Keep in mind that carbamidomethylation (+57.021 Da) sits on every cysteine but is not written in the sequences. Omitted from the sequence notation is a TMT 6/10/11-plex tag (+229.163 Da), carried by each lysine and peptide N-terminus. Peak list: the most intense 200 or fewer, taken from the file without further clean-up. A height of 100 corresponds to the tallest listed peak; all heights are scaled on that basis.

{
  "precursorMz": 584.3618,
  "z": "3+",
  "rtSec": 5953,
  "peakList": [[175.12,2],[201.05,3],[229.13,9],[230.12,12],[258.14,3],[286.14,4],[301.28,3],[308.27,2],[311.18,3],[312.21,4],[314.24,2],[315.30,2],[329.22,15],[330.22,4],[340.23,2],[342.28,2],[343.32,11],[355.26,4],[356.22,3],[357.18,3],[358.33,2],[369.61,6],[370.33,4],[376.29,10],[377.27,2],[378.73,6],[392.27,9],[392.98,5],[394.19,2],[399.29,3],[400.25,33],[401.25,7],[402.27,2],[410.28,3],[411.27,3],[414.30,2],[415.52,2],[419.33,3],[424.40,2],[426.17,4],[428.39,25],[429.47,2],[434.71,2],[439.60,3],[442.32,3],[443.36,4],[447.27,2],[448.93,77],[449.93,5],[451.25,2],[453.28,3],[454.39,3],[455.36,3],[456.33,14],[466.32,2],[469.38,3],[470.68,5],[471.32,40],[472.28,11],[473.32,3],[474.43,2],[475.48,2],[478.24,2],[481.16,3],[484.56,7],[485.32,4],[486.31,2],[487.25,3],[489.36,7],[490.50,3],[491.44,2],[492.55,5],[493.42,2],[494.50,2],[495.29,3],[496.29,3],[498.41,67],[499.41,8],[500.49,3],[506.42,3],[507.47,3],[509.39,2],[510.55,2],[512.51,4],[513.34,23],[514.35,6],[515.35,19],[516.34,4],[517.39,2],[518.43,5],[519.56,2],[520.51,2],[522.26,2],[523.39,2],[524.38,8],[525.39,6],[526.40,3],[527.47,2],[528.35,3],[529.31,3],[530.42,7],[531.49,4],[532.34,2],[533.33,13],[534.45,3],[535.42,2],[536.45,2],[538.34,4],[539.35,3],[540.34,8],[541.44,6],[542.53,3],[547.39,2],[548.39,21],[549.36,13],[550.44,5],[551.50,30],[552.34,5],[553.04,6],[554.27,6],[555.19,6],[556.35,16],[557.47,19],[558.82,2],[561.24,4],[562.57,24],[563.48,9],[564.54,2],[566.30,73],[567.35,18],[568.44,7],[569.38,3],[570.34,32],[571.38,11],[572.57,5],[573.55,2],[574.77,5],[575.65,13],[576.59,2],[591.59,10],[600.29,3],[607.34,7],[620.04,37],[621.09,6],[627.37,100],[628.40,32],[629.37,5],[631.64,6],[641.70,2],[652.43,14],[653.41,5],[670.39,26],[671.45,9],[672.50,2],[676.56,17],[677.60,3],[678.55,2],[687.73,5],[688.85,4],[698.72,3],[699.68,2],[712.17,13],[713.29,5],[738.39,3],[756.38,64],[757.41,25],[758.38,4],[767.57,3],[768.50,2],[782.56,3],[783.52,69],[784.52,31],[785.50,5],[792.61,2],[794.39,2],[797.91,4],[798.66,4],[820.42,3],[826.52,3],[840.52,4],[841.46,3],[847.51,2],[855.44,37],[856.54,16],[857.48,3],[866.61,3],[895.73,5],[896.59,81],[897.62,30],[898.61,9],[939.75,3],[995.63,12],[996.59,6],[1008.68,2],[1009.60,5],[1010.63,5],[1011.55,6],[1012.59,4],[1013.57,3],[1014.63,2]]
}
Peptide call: NNVLARVLEHK (95%)
Mods: only the fixed ones | Chemical formula: C72[13C]8H137N21[15N]2O20 | Precursor mass error: +0.9 ppm | Bonds covered: 5 of 10 | Source protein: Photosystem I P700 chlorophyll a apoprotein A2 (psaB, Q31LJ1) | Species: Synechococcus elongatus
Assignments: 376.29: y1 | 377.27: y1 isotope | 513.34: y2 | 514.35: y2 isotope | 557.47: b3 | 620.04: b9^2 | 652.43: b4-H2O | 670.39: b4 | 671.45: b4 isotope | 1010.63: y6

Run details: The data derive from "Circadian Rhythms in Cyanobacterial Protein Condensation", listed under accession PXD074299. Sample from Synechococcus elongatus PCC 7942 = FACHB-805. The sample: strain: PCC 7942; time: dusk; extract: insoluble pellet fraction. Enzyme: trypsin. The mass spectrometer used was Orbitrap Fusion Lumos, with CID as the fragmentation method. Low-resolution MS/MS; allow 0.5 m/z on fragment masses.